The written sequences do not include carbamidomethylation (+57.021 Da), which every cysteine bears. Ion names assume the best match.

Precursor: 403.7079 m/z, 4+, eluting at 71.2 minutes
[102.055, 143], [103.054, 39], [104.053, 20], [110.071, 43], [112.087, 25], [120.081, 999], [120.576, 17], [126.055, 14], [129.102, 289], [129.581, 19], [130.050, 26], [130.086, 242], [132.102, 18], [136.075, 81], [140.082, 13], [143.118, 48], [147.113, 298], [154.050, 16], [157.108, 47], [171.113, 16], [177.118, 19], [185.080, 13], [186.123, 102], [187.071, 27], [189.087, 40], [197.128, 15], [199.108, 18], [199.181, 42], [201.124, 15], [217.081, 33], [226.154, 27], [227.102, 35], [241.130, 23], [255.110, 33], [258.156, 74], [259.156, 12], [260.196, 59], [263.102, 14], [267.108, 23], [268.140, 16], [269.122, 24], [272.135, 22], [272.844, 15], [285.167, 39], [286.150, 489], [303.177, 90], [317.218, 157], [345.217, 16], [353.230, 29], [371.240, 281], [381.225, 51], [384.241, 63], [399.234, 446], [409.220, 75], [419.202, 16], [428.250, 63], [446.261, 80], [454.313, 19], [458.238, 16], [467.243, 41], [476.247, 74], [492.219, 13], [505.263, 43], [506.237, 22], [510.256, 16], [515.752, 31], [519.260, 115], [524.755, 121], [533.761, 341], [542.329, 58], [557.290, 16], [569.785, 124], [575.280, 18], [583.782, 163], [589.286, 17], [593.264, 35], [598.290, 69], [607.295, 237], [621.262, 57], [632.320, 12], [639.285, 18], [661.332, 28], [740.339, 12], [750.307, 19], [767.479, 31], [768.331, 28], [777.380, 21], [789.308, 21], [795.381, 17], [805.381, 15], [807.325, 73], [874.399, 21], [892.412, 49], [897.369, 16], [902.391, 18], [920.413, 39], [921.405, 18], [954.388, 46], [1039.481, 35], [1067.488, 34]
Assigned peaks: 102.055 -> Imm-E, 112.087 -> Imm-R-NH3, 120.081 -> Imm-F, 129.102 -> y1-H2O, 130.086 -> y1-NH3, 136.075 -> Imm-Y, 143.118 -> GL-CO internal, 147.113 -> y1, 171.113 -> GL internal, 187.071 -> GE internal, 258.156 -> a2, 260.196 -> y2, 263.102 -> FD internal, 268.140 -> b2-H2O, 269.122 -> b2-NH3, 272.135 -> DR internal, 286.150 -> b2, 317.218 -> y3, 371.240 -> a3, 381.225 -> b3-H2O, 399.234 -> b3, 409.220 -> b6++, 419.202 -> FDR internal, 428.250 -> y4-H2O, 446.261 -> y4, 467.243 -> y8-H2O++, 476.247 -> y8++, 492.219 -> DRYG internal, 506.237 -> RYGE internal, 510.256 -> b8-H2O++, 519.260 -> b8++, 524.755 -> y9-H2O++, 533.761 -> y9++, 557.290 -> y5-H2O, 583.782 -> b9++, 598.290 -> y10-H2O++, 607.295 -> y10++, 632.320 -> y6, 661.332 -> b5, 777.380 -> y7-H2O, 795.381 -> y7
Ranked matches:
  REIFDRYGEEGLK (confidence 0.99)
Elemental formula: C71H110N20O23 | Intensity explained: 74% | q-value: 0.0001 | From protein: DnaJ homolog subfamily B member 1 (DNAJB1, P25685) | Location: 61-73 | Species: Homo sapiens | Neutral mass: 1610.802 Da | Order not shown by the fragments: R1-E2

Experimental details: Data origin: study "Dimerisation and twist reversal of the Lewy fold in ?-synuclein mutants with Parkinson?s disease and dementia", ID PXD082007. Species sampled: Homo sapiens. Sample conditions: material: brain; extract: sarkosyl-insoluble fraction; method: label-free LC-MS/MS, Q Exactive Plus. Protease: trypsin. Fragmentation method: HCD.